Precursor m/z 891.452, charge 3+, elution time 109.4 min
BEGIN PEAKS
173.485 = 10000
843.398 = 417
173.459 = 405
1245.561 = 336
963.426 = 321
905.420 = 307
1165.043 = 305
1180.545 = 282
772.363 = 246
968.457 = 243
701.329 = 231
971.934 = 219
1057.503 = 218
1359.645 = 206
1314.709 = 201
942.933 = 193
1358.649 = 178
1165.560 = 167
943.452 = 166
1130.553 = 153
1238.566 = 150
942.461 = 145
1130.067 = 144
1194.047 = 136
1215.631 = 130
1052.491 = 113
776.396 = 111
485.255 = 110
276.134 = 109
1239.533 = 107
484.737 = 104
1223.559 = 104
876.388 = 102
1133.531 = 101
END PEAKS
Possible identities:
1. TAIQAAGYPDKVVIGMDVAASEFYR (highly likely, 90%)
Mods: none; Calculated mass: 2671.3316 Da; Share of listed intensity explained: 16%; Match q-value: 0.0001; Observed mass: 2671.334 Da
Matched peaks: 485.255 y3; 701.329 y5; 772.363 y6; 776.396 b8; 843.398 y7; 942.461 y8; 1057.503 y9; 1130.067 y21²⁺; 1215.631 b12; 1245.561 y11; 1314.709 b13; 1358.649 y12; 1359.645 y12 M+1

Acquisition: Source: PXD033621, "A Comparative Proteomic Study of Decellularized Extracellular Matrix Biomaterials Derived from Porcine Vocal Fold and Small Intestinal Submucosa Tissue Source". The sample was sourced from Sus scrofa. Conditions of this sample: material: vocal fold; treatment: native (not decellularized). Proteolysis was carried out with trypsin. Instrument of acquisition: Orbitrap Fusion.